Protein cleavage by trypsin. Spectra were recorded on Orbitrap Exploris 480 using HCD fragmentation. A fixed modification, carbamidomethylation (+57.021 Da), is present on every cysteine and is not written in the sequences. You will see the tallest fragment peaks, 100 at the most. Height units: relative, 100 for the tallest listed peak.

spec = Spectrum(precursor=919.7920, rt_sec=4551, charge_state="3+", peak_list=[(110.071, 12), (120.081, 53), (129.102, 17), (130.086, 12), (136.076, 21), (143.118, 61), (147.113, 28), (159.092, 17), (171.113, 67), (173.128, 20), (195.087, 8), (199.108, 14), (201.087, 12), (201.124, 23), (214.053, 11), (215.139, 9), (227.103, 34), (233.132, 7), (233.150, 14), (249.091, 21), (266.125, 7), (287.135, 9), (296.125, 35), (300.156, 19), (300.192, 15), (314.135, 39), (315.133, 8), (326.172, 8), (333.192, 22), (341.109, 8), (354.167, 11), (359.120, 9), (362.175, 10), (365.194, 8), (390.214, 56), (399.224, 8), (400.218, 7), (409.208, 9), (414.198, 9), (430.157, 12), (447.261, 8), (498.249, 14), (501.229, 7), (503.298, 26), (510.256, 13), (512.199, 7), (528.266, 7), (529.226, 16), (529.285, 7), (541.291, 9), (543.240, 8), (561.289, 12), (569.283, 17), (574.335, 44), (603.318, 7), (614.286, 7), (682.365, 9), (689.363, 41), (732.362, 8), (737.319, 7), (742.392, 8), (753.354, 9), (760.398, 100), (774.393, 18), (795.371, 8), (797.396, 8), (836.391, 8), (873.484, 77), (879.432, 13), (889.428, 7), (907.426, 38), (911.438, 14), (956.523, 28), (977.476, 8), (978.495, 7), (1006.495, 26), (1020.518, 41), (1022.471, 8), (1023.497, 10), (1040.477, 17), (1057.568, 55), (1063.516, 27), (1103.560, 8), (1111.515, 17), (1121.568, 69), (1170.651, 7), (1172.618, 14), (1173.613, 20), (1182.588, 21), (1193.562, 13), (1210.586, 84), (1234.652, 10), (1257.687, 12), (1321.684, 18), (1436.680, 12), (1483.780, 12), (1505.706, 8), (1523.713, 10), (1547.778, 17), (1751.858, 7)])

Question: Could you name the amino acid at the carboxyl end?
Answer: Lysine (K).

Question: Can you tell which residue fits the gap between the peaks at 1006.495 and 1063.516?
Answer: The separation is 57.021, consistent with glycine (G) at residue mass 57.021.

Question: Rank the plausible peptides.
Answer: VAENDLAGHVGFPESITM(ox)IADALGWK
Chance of being right: 0.99

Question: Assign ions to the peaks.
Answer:
immonium H: 110.071
immonium F: 120.081
y_1-H2O: 129.102
y_1-NH3: 130.086
a_2: 143.118
y_1: 147.113
immonium W: 159.092
b_2: 171.113
internal SI-CO: 173.128
internal GH: 195.087
internal PE-CO: 199.108
internal AE: 201.087
internal SI: 201.124
internal IT: 215.139
internal PE: 227.103
internal TM(ox): 249.091
internal AGH: 266.125
internal PES-H2O: 296.125
b_3: 300.156
internal PES: 314.135
internal AEN: 315.133
y_2: 333.192
internal END-H2O: 341.109
internal END: 359.120
internal ITM(ox): 362.175
internal AGHV: 365.194
y_3: 390.214
b_4: 414.198
internal AEND: 430.157
a_5: 501.229
y_4: 503.298
b_5-NH3: 512.199
internal PESIT: 528.266
b_5: 529.226
y_10-CH4SO 2+: 529.285
y_10 2+: 561.289
y_5: 574.335
y_6: 689.363
y_7-H2O: 742.392
y_7: 760.398
y_14 2+: 774.393
y_8: 873.484
a_9: 879.432
b_9: 907.426
y_9-CH4SO: 956.523
a_10: 978.495
b_10: 1006.495
y_9: 1020.518
y_10-CH4SO: 1057.568
b_11: 1063.516
y_10-H2O: 1103.560
y_10: 1121.568
y_11-CH4SO: 1170.651
a_12: 1182.588
b_12-NH3: 1193.562
b_12: 1210.586
y_11: 1234.652
y_12-CH4SO: 1257.687
y_12: 1321.684
b_14: 1436.680
y_14-CH4SO: 1483.780
b_15-H2O: 1505.706
b_15: 1523.713
y_14: 1547.778
y_16: 1751.858

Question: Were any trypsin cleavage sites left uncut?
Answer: None were missed.

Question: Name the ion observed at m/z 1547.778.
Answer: Ion y_14 is the peak at m/z 1547.778: the last 14 residues (PESITMIADALGWK), charge 1+.

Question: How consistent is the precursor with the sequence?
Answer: Referenced to the computed m/z of 919.7899, the error is +2.2 ppm.